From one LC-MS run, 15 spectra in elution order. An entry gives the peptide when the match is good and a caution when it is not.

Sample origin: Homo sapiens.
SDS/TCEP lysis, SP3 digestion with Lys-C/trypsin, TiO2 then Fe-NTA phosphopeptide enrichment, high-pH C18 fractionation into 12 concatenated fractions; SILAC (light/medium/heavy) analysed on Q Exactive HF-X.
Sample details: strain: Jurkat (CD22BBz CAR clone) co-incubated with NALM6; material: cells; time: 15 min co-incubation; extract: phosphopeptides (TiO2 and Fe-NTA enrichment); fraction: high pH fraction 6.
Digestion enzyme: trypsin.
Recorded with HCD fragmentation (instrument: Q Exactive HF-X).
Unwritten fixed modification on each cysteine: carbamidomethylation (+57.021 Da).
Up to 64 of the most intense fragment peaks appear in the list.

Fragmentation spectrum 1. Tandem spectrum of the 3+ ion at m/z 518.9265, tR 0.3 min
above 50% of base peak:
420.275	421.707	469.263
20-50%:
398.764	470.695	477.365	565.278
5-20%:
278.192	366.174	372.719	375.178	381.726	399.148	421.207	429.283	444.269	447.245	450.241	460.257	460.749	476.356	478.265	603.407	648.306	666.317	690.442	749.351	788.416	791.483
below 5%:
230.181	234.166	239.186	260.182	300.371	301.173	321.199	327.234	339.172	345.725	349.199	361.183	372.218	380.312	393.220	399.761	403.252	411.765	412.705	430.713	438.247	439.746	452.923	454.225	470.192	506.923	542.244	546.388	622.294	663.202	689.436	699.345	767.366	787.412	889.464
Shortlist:
1. R[Label:13C(6)]ASEDTTSGS[Phospho]PPK[Label:2H(4)]K[Label:2H(4)] [medium, 80%]
2. R[Label:13C(6)]ASEDTTS[Phospho]GSPPK[Label:2H(4)]K[Label:2H(4)] [very low, 10%]
Same sequence; the site is what is uncertain.
Protein match: Apoptosis inhibitor 5 (API5, Q9BZZ5)
Ion assignments under the best match: b2 234.17; y4 2+ 239.19; b3 321.20; internal PPK[Label:2H(4)] 327.23; y7-H3PO4 2+ 345.73; b7-H2O 2+ 375.18; y3 380.31; b4 450.24; y4 477.37; y5-H3PO4 546.39; y6-H3PO4 603.41; b6-H2O 648.31; b6 666.32; y7-H3PO4 690.44; b7-H2O 749.35; b7 767.37; y7 788.42; y8-H3PO4 791.48; y8 889.46

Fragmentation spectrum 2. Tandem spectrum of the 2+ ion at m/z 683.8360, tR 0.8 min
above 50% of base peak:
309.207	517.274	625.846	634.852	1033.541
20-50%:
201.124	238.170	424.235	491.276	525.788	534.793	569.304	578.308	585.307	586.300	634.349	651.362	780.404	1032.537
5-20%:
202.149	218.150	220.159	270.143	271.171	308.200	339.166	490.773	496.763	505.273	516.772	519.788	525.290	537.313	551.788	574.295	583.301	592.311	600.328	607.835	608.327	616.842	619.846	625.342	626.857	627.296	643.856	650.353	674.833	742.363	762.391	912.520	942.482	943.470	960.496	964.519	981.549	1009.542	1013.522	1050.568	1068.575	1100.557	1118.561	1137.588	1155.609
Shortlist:
1. LSSS[Phospho]K[Label:2H(4)]ENLDASK[Label:2H(4)] [fairly high, 85%]
2. LSS[Phospho]SK[Label:2H(4)]ENLDASK[Label:2H(4)] [very low, 5%]
Same sequence; the site is what is uncertain.
Mods: phosphorylation on S4, a SILAC label on K5 and a SILAC label on K12; Mass error: -4.0 ppm; Share of listed intensity explained: 43%; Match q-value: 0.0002; Protein match: Ubiquitin carboxyl-terminal hydrolase 32 (USP32, Q8NFA0); Order taken from the database: S3-S4, N7-L8, S11-K12
Ion assignments under the best match: b2 201.12; y2-H2O 220.16; y2 238.17; b3-H2O 270.14; y3 309.21; y4 424.24; y9-H3PO4 2+ 491.28; y10-H3PO4 2+ 534.79; y11-H3PO4 2+ 578.31; y11 2+ 627.30; precursor-H3PO4 2+ 634.85; y6 651.36; precursor-H2O 2+ 674.83; y7-H2O 762.39; y7 780.40; y8 912.52; b9-H3PO4 960.50; y9-H3PO4 981.55; y10-H3PO4 1068.58; b11-H3PO4 1118.56; y11-H3PO4 1155.61

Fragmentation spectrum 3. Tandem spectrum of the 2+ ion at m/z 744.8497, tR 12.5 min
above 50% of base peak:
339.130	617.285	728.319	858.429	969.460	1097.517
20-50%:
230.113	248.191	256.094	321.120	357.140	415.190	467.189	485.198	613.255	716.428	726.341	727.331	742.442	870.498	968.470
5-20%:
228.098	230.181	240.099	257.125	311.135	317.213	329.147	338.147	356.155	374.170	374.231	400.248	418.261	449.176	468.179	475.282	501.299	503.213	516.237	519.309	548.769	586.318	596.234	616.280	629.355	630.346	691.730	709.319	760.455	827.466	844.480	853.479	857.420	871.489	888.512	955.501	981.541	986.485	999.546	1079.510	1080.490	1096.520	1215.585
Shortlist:
1. EGSTQQLQTTS[Phospho]PK[Label:2H(4)] [high, 99%]
Mods: phosphorylation on S11 and a SILAC label on K13; Mass error: +2.8 ppm; Share of listed intensity explained: 61%; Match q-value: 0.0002; Protein match: RNA-binding protein 26 (RBM26, Q5T8P6); Order taken from the database: E1-S3, T4-Q5, L7-Q8, P12-K13
Ion assignments: internal TQ 230.11; y2-H2O 230.18; y2 248.19; b3-H2O 256.09; internal QQ 257.13; y3-H3PO4 317.21; b4-H2O 357.14; internal GSTQ 374.17; y3 415.19; y4-H3PO4 418.26; b5-H2O 485.20; b5 503.21; y4 516.24; y5-H3PO4 519.31; y9-H2O 2+ 548.77; b6-H2O 613.26; y5 617.29; b7-H2O 726.34; b7-NH3 727.33; y6-NH3 728.32; y7-H3PO4 760.46; y7 858.43; y8-H3PO4 888.51; y8-H2O 968.47; y8-NH3 969.46; y8 986.49; y9-NH3 1097.52; y10 1215.59

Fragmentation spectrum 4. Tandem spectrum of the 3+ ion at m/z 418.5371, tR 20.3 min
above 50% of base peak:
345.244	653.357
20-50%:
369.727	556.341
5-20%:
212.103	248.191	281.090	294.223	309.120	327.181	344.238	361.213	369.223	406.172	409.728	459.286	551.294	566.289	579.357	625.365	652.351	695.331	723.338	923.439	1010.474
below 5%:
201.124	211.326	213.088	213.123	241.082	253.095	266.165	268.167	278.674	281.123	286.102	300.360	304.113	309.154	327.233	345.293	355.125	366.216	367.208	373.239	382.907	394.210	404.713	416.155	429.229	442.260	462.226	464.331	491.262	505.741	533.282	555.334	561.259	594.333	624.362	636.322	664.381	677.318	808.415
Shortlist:
1. AATSDLEHYDK[Label:2H(4)] [fairly high, 90%]
Mods: a SILAC label on K11; Mass error: +1.7 ppm; Share of listed intensity explained: 9%; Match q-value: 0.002; Protein match: Nucleobindin-2 (NUCB2, P80303); Order taken from the database: A1-T3, D10-K11
Ion assignments: y2 266.17; y6 2+ 404.71; y3 429.23; y7 2+ 462.23; y8 2+ 505.74; y4 566.29; y5-H2O 677.32; y5 695.33; y6 808.42; y7 923.44; y8 1010.47

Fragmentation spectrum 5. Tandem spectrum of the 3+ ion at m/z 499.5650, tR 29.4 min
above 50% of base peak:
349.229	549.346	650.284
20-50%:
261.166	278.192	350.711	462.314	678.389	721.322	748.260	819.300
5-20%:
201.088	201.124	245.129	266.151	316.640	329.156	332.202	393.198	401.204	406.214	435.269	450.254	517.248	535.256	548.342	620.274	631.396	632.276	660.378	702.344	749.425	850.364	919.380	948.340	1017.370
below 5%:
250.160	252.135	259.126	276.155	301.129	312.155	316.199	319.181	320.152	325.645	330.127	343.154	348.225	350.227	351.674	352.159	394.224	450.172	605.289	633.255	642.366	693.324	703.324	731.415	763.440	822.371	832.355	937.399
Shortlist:
1. R[Label:13C(6)]SS[Phospho]SEDAESLAPR[Label:13C(6)] [low, 40%]
2. R[Label:13C(6)]SSS[Phospho]EDAESLAPR[Label:13C(6)] [very low, 35%]
3. R[Label:13C(6)]S[Phospho]SSEDAESLAPR[Label:13C(6)] [very low, 20%]
Same sequence; the site is what is uncertain.
Protein match: La-related protein 7 (LARP7, Q4G0J3)
Ion assignments under the best match: internal AE 201.09; internal SL 201.12; b2 250.16; y2-NH3 261.17; y2 278.19; b3-H3PO4 319.18; b6-H3PO4 2+ 325.65; y3-NH3 332.20; y3 349.23; internal AESL 401.20; b4-H3PO4 406.21; y4 462.31; b5-H3PO4 535.26; y5 549.35; b6-H3PO4 650.28; y6-H2O 660.38; y6 678.39; b7-H3PO4 721.32; y7-H2O 731.42; b6 748.26; y7 749.43; b7 819.30; b8-H3PO4 850.36; b9-H3PO4 937.40; b8 948.34; b9-H2O 1017.37

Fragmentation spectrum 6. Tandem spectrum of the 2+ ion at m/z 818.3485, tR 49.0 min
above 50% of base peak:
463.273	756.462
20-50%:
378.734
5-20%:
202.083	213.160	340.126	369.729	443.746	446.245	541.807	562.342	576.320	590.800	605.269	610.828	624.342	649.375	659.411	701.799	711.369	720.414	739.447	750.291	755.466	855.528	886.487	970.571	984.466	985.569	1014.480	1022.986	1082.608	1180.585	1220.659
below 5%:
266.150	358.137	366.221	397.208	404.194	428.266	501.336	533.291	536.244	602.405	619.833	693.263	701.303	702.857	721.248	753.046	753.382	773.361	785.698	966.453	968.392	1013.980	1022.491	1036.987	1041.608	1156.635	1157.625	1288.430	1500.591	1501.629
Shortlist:
1. NSSS[Phospho]PVS[Phospho]PASVPGQR[Label:13C(6)] [medium, 70%]
2. NSS[Phospho]SPVS[Phospho]PASVPGQR[Label:13C(6)] [very low, 25%]
Same sequence; the site is what is uncertain.
Protein match: Probable E3 ubiquitin-protein ligase IRF2BPL (IRF2BPL, Q9H1B7)
Ion assignments under the best match: b2 202.08; b4-H3PO4 358.14; y3 366.22; y9-H3PO4 2+ 443.75; y4-NH3 446.25; y4 463.27; y11-H3PO4 2+ 541.81; y5 562.34; y11 2+ 590.80; y6 649.38; y7 720.41; y9-H3PO4 886.49; y9-H2O 966.45; y9 984.47; y11-H3PO4 1082.61; y11 1180.59

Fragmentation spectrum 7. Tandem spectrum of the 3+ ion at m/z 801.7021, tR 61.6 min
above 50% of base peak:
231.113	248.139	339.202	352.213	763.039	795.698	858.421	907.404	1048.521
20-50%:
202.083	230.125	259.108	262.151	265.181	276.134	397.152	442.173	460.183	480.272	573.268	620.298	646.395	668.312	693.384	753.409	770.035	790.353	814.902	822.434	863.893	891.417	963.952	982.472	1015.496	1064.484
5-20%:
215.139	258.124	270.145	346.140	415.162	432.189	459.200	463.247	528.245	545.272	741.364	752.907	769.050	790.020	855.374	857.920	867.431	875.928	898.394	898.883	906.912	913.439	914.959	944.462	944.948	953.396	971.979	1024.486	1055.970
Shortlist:
1. QFSNISFSR[Label:13C(6)]DS[Phospho]PEENVQSNK[Label:2H(4)] [medium, 80%]
2. QFSNISFS[Phospho]R[Label:13C(6)]DSPEENVQSNK[Label:2H(4)] [very low, 20%]
Same sequence; the site is what is uncertain.
Protein match: Trinucleotide repeat-containing gene 6A protein (TNRC6A, Q8NDV7)
Ion assignments under the best match: internal SN 202.08; a2 248.14; b2-H2O 258.12; b2-NH3 259.11; y2 265.18; b2 276.13; b3-NH3 346.14; y3 352.21; b4-H2O 459.20; b4-NH3 460.18; y4-NH3 463.25; y4 480.27; b5-NH3 573.27; y6 693.38; y13-H3PO4 2+ 741.36; y13 2+ 790.35; precursor-H2O 3+ 795.70; y14-H3PO4 2+ 814.90; y7 822.43; y14-NH3 2+ 855.37; y15-H3PO4 2+ 858.42; y14 2+ 863.89; y15-H2O 2+ 898.39; y15-NH3 2+ 898.88; y15 2+ 907.40; y16-H3PO4 2+ 914.96; y16 2+ 963.95; y17-H3PO4 2+ 971.98; y18-H3PO4 2+ 1015.50; y9 1048.52; y18-NH3 2+ 1055.97; y18 2+ 1064.48

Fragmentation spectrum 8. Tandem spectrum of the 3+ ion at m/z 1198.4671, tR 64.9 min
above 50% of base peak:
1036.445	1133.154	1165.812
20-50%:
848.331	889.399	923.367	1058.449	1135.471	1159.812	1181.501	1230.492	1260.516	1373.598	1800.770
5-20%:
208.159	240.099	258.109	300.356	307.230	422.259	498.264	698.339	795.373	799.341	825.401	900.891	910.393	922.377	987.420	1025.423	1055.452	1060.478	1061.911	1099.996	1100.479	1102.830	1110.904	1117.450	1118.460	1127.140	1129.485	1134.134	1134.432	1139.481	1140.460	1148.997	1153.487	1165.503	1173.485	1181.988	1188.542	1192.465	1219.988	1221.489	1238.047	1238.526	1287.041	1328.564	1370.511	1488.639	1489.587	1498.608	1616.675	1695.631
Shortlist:
1. S[Phospho]EDADR[Label:13C(6)]CTLPEHES[Phospho]PSQDISDACEAESTER[Label:13C(6)] [fairly high, 85%]
2. SEDADR[Label:13C(6)]CT[Phospho]LPEHES[Phospho]PSQDISDACEAESTER[Label:13C(6)] [very low, 5%]
Same sequence; the site is what is uncertain.
Mods: phosphorylation on S1, a heavy SILAC label on R6, phosphorylation on S14 and a heavy SILAC label on R30; Mass error: +3.1 ppm; Share of listed intensity explained: 56%; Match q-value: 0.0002; Protein match: Leucine-rich repeat flightless-interacting protein 1 (LRRFIP1, Q32MZ4); Order taken from the database: S1-T8, P10-E11, H12-S14, P15-S16, C23-E24, A25-E26, S27-R30
Ion assignments under the best match: y4 498.26; y6 698.34; b14-H3PO4 2+ 848.33; y16 2+ 900.89; b8-H3PO4 923.37; y8 987.42; b9-H3PO4 1036.45; y9 1058.45; b18-H3PO4 2+ 1061.91; b18 2+ 1110.90; y19 2+ 1117.45; b19-H3PO4 2+ 1118.46; b9 1134.43; precursor-H3PO4 3+ 1165.81; y10 1173.49; y21-H3PO4 2+ 1181.50; precursor-H2O 3+ 1192.47; y21-H2O 2+ 1221.49; y21 2+ 1230.49; y22-H3PO4 2+ 1238.05; y11 1260.52; y22 2+ 1287.04; y23-H2O 2+ 1328.56; y12 1373.60; y13 1488.64; y14 1616.68; b14-H3PO4 1695.63; y16 1800.77

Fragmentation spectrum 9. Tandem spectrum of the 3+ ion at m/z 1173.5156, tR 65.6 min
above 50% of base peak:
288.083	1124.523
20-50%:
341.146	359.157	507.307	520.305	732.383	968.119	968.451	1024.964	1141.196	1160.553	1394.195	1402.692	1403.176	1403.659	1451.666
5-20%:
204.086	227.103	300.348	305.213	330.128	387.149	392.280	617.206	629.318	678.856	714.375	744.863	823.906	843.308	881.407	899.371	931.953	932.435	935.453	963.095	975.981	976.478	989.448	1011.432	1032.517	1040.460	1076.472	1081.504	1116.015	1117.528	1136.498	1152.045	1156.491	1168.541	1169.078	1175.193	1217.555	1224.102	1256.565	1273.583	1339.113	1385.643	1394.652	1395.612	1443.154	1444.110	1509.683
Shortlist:
1. GDDVDDPENQNSALADTDASGGLTK[Label:2H(4)]ES[Phospho]PDTNGPK[Label:2H(4)] [fairly high, 90%]
Mods: a SILAC label on K25, phosphorylation on S27 and a SILAC label on K34; Mass error: +4.4 ppm; Share of listed intensity explained: 44%; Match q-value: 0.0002; Protein match: A-kinase anchor protein 12 (AKAP12, Q02952); Order taken from the database: G1-D3, P7-E8, N9-Q10, N11-A13, D16-T17, A19-S20, G21-T24, K25-E26, P28-D29, T30-N31, G32-K34
Ion assignments: b3 288.08; y3 305.21; internal DDV 330.13; internal PEN 341.15; a4 359.16; b4 387.15; y5 520.31; b6 617.21; y7-H2O 714.38; y7 732.38; y14 2+ 744.86; y16 2+ 823.91; b8 843.31; y17 2+ 881.41; y8 899.37; y20-H3PO4 2+ 975.98; y20-H3PO4 2+ isotope 976.48; y19 2+ 989.45; y20 2+ 1024.96; y21-H3PO4 2+ 1032.52; y21 2+ 1081.50; y23-NH3 2+ 1152.05; y10 1160.55; y24 2+ 1217.56; y28-H3PO4 2+ 1402.69; y28-NH3 2+ 1443.15; y28 2+ 1451.67

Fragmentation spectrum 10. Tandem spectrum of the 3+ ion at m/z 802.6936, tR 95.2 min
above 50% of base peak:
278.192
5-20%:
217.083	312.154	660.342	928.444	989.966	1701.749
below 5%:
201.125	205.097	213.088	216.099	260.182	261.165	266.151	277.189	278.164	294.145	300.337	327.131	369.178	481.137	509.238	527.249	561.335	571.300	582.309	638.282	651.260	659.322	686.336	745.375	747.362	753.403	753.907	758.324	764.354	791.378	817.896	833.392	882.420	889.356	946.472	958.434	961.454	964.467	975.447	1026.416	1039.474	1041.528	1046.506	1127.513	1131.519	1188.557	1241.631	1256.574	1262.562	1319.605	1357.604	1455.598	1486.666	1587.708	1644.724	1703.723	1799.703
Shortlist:
1. ESLGGTETEYSLLHMPS[Phospho]TDPR[Label:13C(6)] [medium, 75%]
2. ESLGGTETEYSLLHMPST[Phospho]DPR[Label:13C(6)] [very low, 25%]
Same sequence; the site is what is uncertain.
Protein match: Germinal center-associated signaling and motility protein (GCSAM, Q8N6F7)
Ion assignments under the best match: internal SL 201.13; internal DP 213.09; internal GGT 216.10; b2 217.08; y2-H2O 260.18; y2-NH3 261.17; y2 278.19; b3-H2O 312.15; b4-H2O 369.18; internal PS[Phospho]TD 481.14; b6-H2O 527.25; y6-H3PO4 660.34; y6 758.32; y7-H3PO4 791.38; y14-H3PO4 2+ 817.90; y15-H3PO4 2+ 882.42; y7 889.36; y8-H3PO4 928.44; b18-H3PO4 2+ 958.43; y17-H3PO4 2+ 961.45; y18-H3PO4 2+ 989.97; y8 1026.42; y9-H3PO4 1041.53; y19-H3PO4 2+ 1046.51; y11-H3PO4 1241.63

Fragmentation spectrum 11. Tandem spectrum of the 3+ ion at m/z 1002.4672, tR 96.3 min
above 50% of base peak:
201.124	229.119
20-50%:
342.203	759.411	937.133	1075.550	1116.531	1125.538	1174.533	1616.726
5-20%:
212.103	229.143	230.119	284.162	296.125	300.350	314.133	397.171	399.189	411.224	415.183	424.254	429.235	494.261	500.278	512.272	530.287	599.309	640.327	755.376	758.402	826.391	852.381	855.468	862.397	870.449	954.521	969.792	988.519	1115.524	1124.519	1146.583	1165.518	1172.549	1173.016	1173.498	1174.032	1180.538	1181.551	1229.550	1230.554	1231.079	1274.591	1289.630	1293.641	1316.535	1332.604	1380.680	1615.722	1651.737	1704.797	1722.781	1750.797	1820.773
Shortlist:
1. DLLSTQPSETLAS[Phospho]SDSFASTQPTHSWK[Label:2H(4)] [low, 55%]
2. DLLSTQPSETLASS[Phospho]DSFASTQPTHSWK[Label:2H(4)] [low, 40%]
Same sequence; the site is what is uncertain.
Protein match: Survival of motor neuron-related-splicing factor 30 (SMNDC1, O75940)
Ion assignments under the best match: a2 201.12; b2 229.12; internal PSE-H2O 296.13; internal PSE 314.13; b3 342.20; b4-H2O 411.22; internal PSET 415.18; y3 424.25; b4 429.24; b5-H2O 512.27; b5 530.29; internal PSETLA 599.31; b6-H2O 640.33; y6 759.41; y15-H3PO4 2+ 826.39; y7-NH3 870.45; precursor-H3PO4 3+ 969.79; y8 988.52; y9 1075.55; y21-H3PO4 2+ 1125.54; y10 1146.58; y21-H2O 2+ 1165.52; y21 2+ 1174.53; y22-H2O 2+ 1229.55; y11 1293.64; y24 2+ 1332.60; y12 1380.68; y15-H3PO4 1651.74; y16-H3PO4 1722.78; y16 1820.77

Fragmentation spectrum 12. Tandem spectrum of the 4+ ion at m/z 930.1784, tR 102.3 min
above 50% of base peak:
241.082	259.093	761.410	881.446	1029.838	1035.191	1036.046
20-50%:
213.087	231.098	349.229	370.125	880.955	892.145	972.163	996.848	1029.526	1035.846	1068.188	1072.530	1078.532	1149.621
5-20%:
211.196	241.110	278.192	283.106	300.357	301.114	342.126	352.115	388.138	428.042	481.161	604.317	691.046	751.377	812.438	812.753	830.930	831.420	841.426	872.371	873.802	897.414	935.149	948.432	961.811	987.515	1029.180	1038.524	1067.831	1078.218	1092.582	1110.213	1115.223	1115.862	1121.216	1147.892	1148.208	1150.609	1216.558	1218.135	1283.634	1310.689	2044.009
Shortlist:
1. EEEEDGQEGS[Phospho]IHNLPLVTSQR[Label:13C(6)]PFYDGPMPTPR[Label:13C(6)] [fairly high, 90%]
Mods: phosphorylation on S10, a heavy SILAC label on R21 and a heavy SILAC label on R32; Mass error: -0.3 ppm; Share of listed intensity explained: 44%; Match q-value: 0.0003; Protein match: WD repeat and HMG-box DNA-binding protein 1 (WDHD1, O75717); Order taken from the database: D5-I11, L16-V17, S19-R21, P22-D25, G26-T30, P31-R32
Ion assignments: a2 231.10; b2-H2O 241.08; b2 259.09; y2 278.19; internal DGQ 301.11; b3-H2O 370.13; b3 388.14; y18 3+ 691.05; y7 761.41; y21 3+ 812.44; y14 2+ 830.93; y15 2+ 881.45; y17 2+ 987.52; y18 2+ 1036.05; y28 3+ 1067.83; y19 2+ 1092.58; y20 2+ 1149.62; y21 2+ 1218.14; y11 1283.63

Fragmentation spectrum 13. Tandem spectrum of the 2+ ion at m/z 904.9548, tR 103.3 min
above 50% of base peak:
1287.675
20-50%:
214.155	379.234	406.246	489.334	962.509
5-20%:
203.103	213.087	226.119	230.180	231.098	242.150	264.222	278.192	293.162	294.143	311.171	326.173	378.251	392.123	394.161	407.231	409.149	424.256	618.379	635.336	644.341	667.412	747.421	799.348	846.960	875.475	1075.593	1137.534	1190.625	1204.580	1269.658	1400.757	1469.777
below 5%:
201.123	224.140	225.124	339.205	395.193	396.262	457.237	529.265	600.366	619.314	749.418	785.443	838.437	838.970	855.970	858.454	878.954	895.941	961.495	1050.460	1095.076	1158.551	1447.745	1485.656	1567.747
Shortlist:
1. QIS[Phospho]LPDLSQEEPQLK[Label:2H(4)] [high, 99%]
Mods: phosphorylation on S3 and a SILAC label on K15; Mass error: +2.4 ppm; Share of listed intensity explained: 62%; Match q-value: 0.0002; Protein match: Mitochondrial fission regulator 1 (MTFR1, Q15390); Order taken from the database: Q1-I2, P12-Q13, L14-K15
Ion assignments: internal LS 201.12; internal PD 213.09; a2 214.16; b2-H2O 224.14; b2-NH3 225.12; internal PQ 226.12; b2 242.15; y2 264.22; b3-H3PO4 311.17; internal LPD 326.17; internal PQL 339.21; b3-NH3 392.12; b3 409.15; b4-H3PO4 424.26; y4 489.33; y5-H2O 600.37; y5 618.38; y11-H2O 2+ 635.34; y11 2+ 644.34; y6 747.42; b7-H3PO4 749.42; precursor-H3PO4 2+ 855.97; y7-NH3 858.45; y7 875.48; precursor-H2O 2+ 895.94; y8 962.51; y9 1075.59; y10 1190.63; y11-H2O 1269.66; y11 1287.68; y12 1400.76; y13-H3PO4 1469.78; y13 1567.75

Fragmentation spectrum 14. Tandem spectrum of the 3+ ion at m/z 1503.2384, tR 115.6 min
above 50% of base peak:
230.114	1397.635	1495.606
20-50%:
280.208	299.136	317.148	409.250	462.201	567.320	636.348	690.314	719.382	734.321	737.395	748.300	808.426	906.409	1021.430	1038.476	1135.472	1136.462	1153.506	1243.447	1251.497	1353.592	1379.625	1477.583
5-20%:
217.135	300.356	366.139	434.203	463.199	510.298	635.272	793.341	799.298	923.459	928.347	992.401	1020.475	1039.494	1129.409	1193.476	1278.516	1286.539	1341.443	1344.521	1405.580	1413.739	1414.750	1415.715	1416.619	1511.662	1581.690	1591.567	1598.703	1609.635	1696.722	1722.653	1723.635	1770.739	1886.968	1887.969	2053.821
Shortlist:
1. TQSYPTDWS[Phospho]DDESNNPFSSTDANGDSNPFDDDATS[Phospho]GTEVR[Label:13C(6)] [low, 55%]
2. TQSYPTDWSDDES[Phospho]NNPFSSTDANGDSNPFDDDATS[Phospho]GTEVR[Label:13C(6)] [very low, 20%]
3. TQSYPTDWSDDESNNPFS[Phospho]STDANGDSNPFDDDATS[Phospho]GTEVR[Label:13C(6)] [very low, 10%]
4. TQSYPTDWSDDESNNPFSS[Phospho]TDANGDSNPFDDDATS[Phospho]GTEVR[Label:13C(6)] [very low, 10%]
Same sequence; the site is what is uncertain.
Protein match: Protein kinase C and casein kinase substrate in neurons protein 2 (PACSIN2, Q9UNF0)
Ion assignments under the best match: b2 230.11; y2 280.21; b3-H2O 299.14; b3 317.15; y3 409.25; b4-H2O 462.20; y4 510.30; y5 567.32; internal PFSSTD 635.27; y6-H3PO4 636.35; y6 734.32; y7-H3PO4 737.40; y13 2+ 748.30; b7 793.34; y8-H3PO4 808.43; y8 906.41; y9-H3PO4 923.46; y9 1021.43; y10-H3PO4 1038.48; b9-NH3 1129.41; y10 1136.46; y11-H3PO4 1153.51; b10-H2O 1243.45; y11 1251.50; b11-H3PO4 1278.52; y25 2+ 1344.52; y13-H3PO4 1397.64; y13-H2O 1477.58; y13 1495.61; y14-H3PO4 1511.66; y15-H3PO4 1598.70; y14 1609.64; b15-H3PO4 1722.65; y17-H3PO4 1770.74; y19 2053.82

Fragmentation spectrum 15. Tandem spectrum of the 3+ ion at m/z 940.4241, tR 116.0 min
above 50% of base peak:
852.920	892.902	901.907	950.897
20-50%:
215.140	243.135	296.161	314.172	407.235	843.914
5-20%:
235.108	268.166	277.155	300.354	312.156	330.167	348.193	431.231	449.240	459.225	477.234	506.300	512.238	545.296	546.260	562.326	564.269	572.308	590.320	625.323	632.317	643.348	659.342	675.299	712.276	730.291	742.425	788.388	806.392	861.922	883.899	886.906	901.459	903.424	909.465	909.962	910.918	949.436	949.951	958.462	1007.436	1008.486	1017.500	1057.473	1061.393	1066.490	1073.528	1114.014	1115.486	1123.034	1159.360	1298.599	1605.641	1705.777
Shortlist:
1. ELAYLSELPPTPLHVSEDS[Phospho]SS[Phospho]PER[Label:13C(6)] [low, 40%]
2. ELAYLSELPPTPLHVS[Phospho]EDSSS[Phospho]PER[Label:13C(6)] [very low, 15%]
3. ELAYLSELPPTPLHVSEDSS[Phospho]S[Phospho]PER[Label:13C(6)] [very low, 10%]
4. ELAYLSELPPTPLHVSEDS[Phospho]S[Phospho]SPER[Label:13C(6)] [very low, 10%]
5. anything else [very low, 25%]
Same sequence; the site is what is uncertain.
Ion assignments under the best match: a2 215.14; internal AY 235.11; b2 243.14; internal YL 277.16; b3-H2O 296.16; internal LSE-H2O 312.16; b3 314.17; internal LSE 330.17; internal LAY 348.19; y3 407.24; a4 449.24; b4-H2O 459.23; b4 477.23; internal PPTPL 506.30; a5 562.33; b5-H2O 572.31; b5 590.32; b6-H2O 659.34; y6-H3PO4 730.29; b7-H2O 788.39; b7 806.39; b8-H2O 901.46; y16-H3PO4 2+ 901.91; y16 2+ 950.90; y17-H3PO4 2+ 958.46; y17 2+ 1007.44; y9-H3PO4 1061.39; y19-H3PO4 2+ 1066.49; y19 2+ 1115.49; y20-H3PO4 2+ 1123.03; y9 1159.36; y13 1605.64; y15-H3PO4 1705.78